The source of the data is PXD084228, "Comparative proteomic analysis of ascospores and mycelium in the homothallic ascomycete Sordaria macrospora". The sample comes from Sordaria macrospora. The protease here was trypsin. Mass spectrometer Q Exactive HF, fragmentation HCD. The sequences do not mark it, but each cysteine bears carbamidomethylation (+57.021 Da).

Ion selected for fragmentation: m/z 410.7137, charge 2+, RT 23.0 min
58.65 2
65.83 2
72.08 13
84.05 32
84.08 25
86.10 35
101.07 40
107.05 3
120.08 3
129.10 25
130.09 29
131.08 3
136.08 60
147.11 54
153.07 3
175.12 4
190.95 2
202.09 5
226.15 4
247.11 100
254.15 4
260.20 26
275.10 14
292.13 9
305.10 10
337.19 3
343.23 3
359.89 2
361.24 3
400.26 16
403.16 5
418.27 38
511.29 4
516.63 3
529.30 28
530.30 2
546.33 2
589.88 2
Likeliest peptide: (-17.03)-QYQGTLK
Posterior probability: 99%
PTMs: cyclisation to pyroglutamate on the N-terminus
Elemental formula: C37H57N9O12
Theoretical neutral mass: 819.4127 Da
Precursor mass error: +0.2 ppm
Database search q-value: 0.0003
Protein: Large ribosomal subunit protein uL3 (SMACR_04198, A0A8S8ZHN6)
Taxon: Sordaria macrospora
Precursor neutral mass: 819.413 Da
Peak identities:
247.11,a2
136.08,Imm-Y
147.11,y1
101.07,Imm-Q
418.27,y4
86.10,Imm-L/I
84.05,a1
130.09,y1-NH3
529.30,y5-NH3
260.20,y2
84.08,Imm-K-NH3
129.10,y1-H2O
400.26,y4-H2O
275.10,b2
292.13,int. YQ
403.16,b3
361.24,y3
343.23,y3-H2O
546.33,y5